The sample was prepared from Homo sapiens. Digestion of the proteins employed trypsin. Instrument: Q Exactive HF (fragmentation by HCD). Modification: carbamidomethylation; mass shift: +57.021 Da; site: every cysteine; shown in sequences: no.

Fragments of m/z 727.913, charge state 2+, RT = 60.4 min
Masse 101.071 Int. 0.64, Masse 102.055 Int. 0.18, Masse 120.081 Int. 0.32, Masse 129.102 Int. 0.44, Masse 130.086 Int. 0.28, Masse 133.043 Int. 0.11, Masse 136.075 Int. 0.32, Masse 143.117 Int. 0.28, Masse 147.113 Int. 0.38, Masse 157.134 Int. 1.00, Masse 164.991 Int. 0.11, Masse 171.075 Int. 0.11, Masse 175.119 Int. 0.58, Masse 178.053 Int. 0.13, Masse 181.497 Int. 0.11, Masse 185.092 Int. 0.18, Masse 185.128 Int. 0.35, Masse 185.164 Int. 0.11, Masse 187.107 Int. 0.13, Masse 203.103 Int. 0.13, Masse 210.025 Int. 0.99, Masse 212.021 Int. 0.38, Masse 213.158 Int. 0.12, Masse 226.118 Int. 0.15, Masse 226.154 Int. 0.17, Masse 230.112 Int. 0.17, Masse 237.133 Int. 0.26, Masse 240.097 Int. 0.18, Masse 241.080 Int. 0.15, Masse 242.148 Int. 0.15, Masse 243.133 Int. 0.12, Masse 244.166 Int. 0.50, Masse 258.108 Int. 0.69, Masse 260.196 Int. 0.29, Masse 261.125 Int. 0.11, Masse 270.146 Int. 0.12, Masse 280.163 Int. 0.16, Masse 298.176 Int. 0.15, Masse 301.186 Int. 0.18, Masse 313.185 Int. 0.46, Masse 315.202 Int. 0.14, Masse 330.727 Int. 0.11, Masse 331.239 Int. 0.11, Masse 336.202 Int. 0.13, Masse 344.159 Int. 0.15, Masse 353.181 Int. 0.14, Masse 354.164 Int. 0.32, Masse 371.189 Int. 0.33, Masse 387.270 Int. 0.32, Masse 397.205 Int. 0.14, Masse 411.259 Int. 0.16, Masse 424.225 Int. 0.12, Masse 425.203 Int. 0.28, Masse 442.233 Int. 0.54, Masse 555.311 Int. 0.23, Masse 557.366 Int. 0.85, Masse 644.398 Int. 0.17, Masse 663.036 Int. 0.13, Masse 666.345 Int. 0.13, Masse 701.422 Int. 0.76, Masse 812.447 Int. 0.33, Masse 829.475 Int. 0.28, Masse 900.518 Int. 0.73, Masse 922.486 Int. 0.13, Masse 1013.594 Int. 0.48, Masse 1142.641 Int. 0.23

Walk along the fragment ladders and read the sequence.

Converting the precursor at m/z 727.913 (2+) to neutral mass gives 1453.811 Da.

Start at 19.018 (water plus a proton) and follow the y series from the C-terminus:
y1 147.113: +128.095 = K
y2 260.196: +113.083 = L/I
y ion 557.366: +297.170 = an unassigned stretch
y ion 644.398: +87.032 = S
y ion 701.422: +57.024 = G
y ion 829.475: +128.053 = Q
y ion 900.518: +71.043 = A
y ion 1013.594: +113.076 = L/I
y ion 1142.641: +129.047 = E
Subtract the last y ion from the whole peptide (MH+): 312.18 = an unassigned stretch

b series read N-terminus first; origin at a proton (1.007):
b2 185.128: +184.121 = maybe A + L/I; order not shown
b3 313.185: +128.057 = Q
b4 442.233: +129.048 = E
b5 555.311: +113.078 = L/I

Together the steps give <184.121>QELAQGS<297.170>LK, with each open stretch written as its mass. L stands for leucine or isoleucine, which have the same mass.

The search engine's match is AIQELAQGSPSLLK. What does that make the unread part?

184.121 Da is AI, whose residues add up to 184.121.
297.170 Da is PSL, whose residues add up to 297.169.
Calculated mass 1453.814 Da; observed 1453.811 Da.

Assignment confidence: 0.99
Ion assignments:
* 101.071 = immonium Q
* 102.055 = immonium E
* 129.102 = y1-H2O+
* 130.086 = y1-NH3+
* 147.113 = y1+
* 157.134 = a2+
* 185.092 = internal-SP
* 185.128 = b2+
* 230.112 = internal-QE-CO
* 240.097 = internal-QE-H2O
* 242.148 = internal-IQ
* 243.133 = internal-EL
* 258.108 = internal-QE
* 260.196 = y2+
* 280.163 = internal-PSL-H2O
* 298.176 = internal-PSL
* 313.185 = b3+
* 353.181 = internal-IQE-H2O
* 371.189 = internal-IQE
* 411.259 = internal-PSLL
* 425.203 = b4-NH3+
* 442.233 = b4+
* 555.311 = b5+
* 557.366 = y5+
* 644.398 = y6+
* 701.422 = y7+
* 812.447 = y8-NH3+
* 829.475 = y8+
* 900.518 = y9+
* 1013.594 = y10+
* 1142.641 = y11+